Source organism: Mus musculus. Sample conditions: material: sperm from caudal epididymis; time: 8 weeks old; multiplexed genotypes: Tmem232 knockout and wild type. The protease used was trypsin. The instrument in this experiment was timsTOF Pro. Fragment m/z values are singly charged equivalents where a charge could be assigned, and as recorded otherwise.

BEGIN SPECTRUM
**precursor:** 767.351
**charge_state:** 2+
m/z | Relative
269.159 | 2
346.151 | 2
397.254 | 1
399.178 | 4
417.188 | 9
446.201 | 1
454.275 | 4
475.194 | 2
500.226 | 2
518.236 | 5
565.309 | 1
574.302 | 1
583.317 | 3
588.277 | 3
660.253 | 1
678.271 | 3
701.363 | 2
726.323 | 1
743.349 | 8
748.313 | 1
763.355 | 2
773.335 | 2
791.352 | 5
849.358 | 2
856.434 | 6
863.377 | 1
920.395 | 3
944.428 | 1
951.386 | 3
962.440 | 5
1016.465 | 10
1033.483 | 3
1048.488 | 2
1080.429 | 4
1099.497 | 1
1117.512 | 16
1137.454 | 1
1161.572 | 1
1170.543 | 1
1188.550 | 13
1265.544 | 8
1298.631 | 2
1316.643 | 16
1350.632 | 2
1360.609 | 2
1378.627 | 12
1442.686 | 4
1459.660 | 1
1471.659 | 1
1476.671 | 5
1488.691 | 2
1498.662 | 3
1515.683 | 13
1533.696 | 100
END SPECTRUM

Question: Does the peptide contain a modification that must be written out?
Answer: Yes. The peptide carries the following: carbamidomethylation on C2, carbamidomethylation on C6 and carbamidomethylation on C8.

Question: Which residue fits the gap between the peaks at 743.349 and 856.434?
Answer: Delta = 113.085; match: leucine or isoleucine (L/I) (residue mass 113.084).

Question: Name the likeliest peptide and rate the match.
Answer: {"GC(+57.02)KATC(+57.02)LC(+57.02)EGKIH": "confident, 99%"}

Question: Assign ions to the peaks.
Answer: 269.16 y2 | 346.15 b3 | 397.25 y3 | 399.18 b4-H2O | 417.19 b4 | 454.28 y4 | 475.19 internal-C(+57.02)EGK | 500.23 b5-H2O | 518.24 b5 | 565.31 y5-H2O | 583.32 y5 | 660.25 b6-H2O | 678.27 b6 | 726.32 y6-NH3 | 743.35 y6 | 763.36 a7 | 773.34 b7-H2O | 791.35 b7 | 856.43 y7 | 951.39 b8 | 1016.47 y8 | 1080.43 b9 | 1099.50 y9-H2O | 1117.51 y9 | 1137.45 b10 | 1170.54 y10-H2O | 1188.55 y10 | 1265.54 b11 | 1298.63 y11-H2O | 1316.64 y11 | 1350.63 a12 | 1360.61 b12-H2O | 1378.63 b12 | 1459.66 y12-NH3 | 1476.67 y12 | 1533.70 precursor

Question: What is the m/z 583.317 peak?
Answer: The ion y5 accounts for m/z 583.317: the last 5 residues (EGKIH), charge 1+.